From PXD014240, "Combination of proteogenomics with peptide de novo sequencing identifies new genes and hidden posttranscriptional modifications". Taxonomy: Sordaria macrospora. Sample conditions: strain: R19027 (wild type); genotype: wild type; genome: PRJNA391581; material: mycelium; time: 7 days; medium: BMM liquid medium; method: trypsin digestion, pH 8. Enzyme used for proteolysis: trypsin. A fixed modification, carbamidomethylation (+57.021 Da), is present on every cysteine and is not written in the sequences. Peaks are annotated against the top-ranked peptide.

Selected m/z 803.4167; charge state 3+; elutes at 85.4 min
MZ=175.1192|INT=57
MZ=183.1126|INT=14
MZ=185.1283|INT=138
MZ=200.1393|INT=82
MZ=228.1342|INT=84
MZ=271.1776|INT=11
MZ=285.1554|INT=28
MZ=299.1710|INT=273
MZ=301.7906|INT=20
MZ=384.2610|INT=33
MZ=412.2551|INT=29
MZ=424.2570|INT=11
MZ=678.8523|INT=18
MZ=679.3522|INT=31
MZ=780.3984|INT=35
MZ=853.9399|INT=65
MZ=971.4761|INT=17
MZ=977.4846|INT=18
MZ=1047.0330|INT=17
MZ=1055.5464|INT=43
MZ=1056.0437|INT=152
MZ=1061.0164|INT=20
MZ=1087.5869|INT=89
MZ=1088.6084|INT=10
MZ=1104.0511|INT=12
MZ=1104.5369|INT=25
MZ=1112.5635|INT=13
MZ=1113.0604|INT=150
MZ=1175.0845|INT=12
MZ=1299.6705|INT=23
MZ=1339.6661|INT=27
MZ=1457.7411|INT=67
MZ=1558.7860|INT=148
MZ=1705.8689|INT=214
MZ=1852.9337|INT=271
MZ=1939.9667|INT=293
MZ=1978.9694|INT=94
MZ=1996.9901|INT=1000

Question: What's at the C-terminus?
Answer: R (arginine).

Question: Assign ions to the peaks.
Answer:
175.1192: y1
1087.5869: y8
1299.6705: y10
678.8523: y11^2
1457.7411: y12
1558.7860: y13
1852.9337: y15
1939.9667: y16
1996.9901: y17
1055.5464: y18^2
1112.5635: y19^2
185.1283: b2
299.1710: b3
412.2551: b4
1705.8689: b16
1061.0164: b19^2
1339.6661: y11-NH3
1978.9694: y17-H2O
1047.0330: y18-NH3^2
1104.0511: y19-NH3^2
271.1776: a3
384.2610: a4
200.1393: internal LN-CO
228.1342: internal LN
285.1554: internal NLG

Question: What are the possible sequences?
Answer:
* ALNLGSFFTTGPDEVRQWTIR, firm